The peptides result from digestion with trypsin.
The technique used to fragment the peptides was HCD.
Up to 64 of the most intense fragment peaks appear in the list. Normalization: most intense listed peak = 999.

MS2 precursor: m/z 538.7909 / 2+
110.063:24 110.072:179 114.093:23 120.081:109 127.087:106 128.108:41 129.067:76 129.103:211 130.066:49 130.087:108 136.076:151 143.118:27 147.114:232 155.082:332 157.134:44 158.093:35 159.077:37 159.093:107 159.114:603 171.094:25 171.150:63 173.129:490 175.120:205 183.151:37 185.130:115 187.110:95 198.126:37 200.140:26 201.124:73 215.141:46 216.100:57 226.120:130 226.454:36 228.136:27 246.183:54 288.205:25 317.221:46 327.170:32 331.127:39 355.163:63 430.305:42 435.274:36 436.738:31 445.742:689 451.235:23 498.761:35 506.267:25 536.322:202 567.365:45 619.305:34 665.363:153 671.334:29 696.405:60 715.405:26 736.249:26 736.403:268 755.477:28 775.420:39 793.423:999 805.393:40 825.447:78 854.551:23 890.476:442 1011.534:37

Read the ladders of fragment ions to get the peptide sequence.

The 2+ precursor ion, m/z 538.7909, has neutral mass 1075.567 Da.

Reading from the C-terminal end, the y series starts at water plus a proton (19.018):
y1 175.120: +156.102 = R
y2 288.205: +113.085 = L/I
y3 435.274: +147.069 = F
y4 536.322: +101.048 = T
y5 665.363: +129.041 = E
y6 736.403: +71.040 = A
y7 793.423: +57.020 = G
y8 890.476: +97.053 = P
From the last y ion up to MH+: 186.10 = a gap (could be W, or S + V, in either order)

Reading, N- to C-terminus: [186.10 Da]PGAETFLR (unresolved stretches are given as masses). I and L are not distinguished.

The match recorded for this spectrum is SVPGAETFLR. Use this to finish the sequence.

- SV: calculated 186.100, observed 186.10
Calculated mass 1075.566 Da; observed 1075.567 Da.

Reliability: secure
Identified fragments: 793.423: y(7), 445.742: y(8)²⁺, 159.114: a(2), 890.476: y(8), 155.082: internal PG, 736.403: y(6), 175.120: y(1), 536.322: y(4), 665.363: y(5), 226.120: internal PGA, 120.081: F immonium, 127.087: internal PG-CO, 187.110: b(2), 129.067: internal GA, 355.163: internal PGAE, 775.420: y(7)-H2O, 435.274: y(3), 158.093: y(1)-NH3, 436.738: y(8)-H2O²⁺, 288.205: y(2)